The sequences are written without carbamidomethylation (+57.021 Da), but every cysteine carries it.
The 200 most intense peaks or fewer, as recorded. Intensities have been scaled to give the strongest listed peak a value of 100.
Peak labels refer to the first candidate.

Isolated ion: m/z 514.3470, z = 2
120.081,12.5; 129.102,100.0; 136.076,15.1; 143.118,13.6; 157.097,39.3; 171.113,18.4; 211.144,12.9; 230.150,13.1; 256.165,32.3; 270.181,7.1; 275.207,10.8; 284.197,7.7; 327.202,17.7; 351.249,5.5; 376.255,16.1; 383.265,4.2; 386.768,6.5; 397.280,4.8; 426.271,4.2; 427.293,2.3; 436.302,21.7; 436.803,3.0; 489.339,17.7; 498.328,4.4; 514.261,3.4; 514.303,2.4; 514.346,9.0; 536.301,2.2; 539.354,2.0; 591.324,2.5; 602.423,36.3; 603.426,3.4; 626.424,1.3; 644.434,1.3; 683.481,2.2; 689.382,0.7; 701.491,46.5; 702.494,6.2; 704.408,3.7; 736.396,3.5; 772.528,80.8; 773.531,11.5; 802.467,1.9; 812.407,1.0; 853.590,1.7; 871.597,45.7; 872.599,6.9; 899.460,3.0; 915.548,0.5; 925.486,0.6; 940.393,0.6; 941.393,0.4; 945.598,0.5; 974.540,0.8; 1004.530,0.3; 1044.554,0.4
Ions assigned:
376.255 → y3 +KTK
489.339 → y4 +L
539.354 → b5
270.181 → b5++
129.102 → y1-H2O
230.150 → y2-H2O
514.346 → precursor++
Suggested sequence: KLLPSLKTK
Confidence: leaning
Neutral mass: 1026.679 Da

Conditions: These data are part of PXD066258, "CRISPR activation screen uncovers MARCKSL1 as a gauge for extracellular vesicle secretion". The sample comes from Homo sapiens. Enzyme: trypsin. Fragmented by HCD.